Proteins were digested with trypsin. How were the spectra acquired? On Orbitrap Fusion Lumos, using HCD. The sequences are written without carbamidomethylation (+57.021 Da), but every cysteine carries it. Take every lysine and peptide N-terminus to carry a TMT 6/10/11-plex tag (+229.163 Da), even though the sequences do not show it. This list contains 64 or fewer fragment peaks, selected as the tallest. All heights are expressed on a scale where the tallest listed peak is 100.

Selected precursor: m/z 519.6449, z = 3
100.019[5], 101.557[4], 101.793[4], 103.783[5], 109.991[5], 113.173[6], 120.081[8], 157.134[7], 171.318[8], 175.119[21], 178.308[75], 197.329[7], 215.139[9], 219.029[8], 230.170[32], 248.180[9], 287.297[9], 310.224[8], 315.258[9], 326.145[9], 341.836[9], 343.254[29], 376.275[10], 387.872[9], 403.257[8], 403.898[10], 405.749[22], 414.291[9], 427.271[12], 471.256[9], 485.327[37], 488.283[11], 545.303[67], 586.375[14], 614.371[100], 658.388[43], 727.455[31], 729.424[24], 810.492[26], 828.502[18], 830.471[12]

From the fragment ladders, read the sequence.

For precursor m/z 519.6449 and charge 3+: neutral mass 1555.913 Da.

Stepping through the y ions from the C-terminus, beginning from water plus a proton (19.018):
y1 175.119: +156.101 = R
y(n) 488.283: +313.164 = a gap (residues unknown)
y(n) 545.303: +57.020 = G
y(n) 658.388: +113.085 = L/I
y(n) 729.424: +71.036 = A
y(n) 830.471: +101.047 = T
How far from the last y ion to MH+? 726.45 = a gap (residues unknown)

From the N-terminus, the b series, with one proton (1.007) as its origin:
b1 343.254: +342.247 = L/I with the terminal +229.16
b2 414.291: +71.037 = A
b3 485.327: +71.036 = A
b4 614.371: +129.044 = E
b5 727.455: +113.084 = L/I
b6 828.502: +101.047 = T

So far the sequence reads LAAELTALG(313.164 Da)R, with masses in place of the unread parts. Mass does not tell L from I, so L stands for either.

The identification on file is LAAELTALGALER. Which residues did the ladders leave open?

- ALE: calculated 313.164, observed 313.164
Its calculated mass is 1555.914 Da, and the precursor gives 1555.913.

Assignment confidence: 99%
Peak labels: 175.12 is y1, 488.28 is y4, 545.30 is y5, 658.39 is y6, 729.42 is y7, 830.47 is y8, 343.25 is b1, 414.29 is b2, 485.33 is b3, 614.37 is b4, 727.46 is b5, 828.50 is b6, 471.26 is y4-NH3, 810.49 is b6-H2O, 315.26 is a1, 586.38 is a4, 215.14 is int(LT), 230.17 is intact tag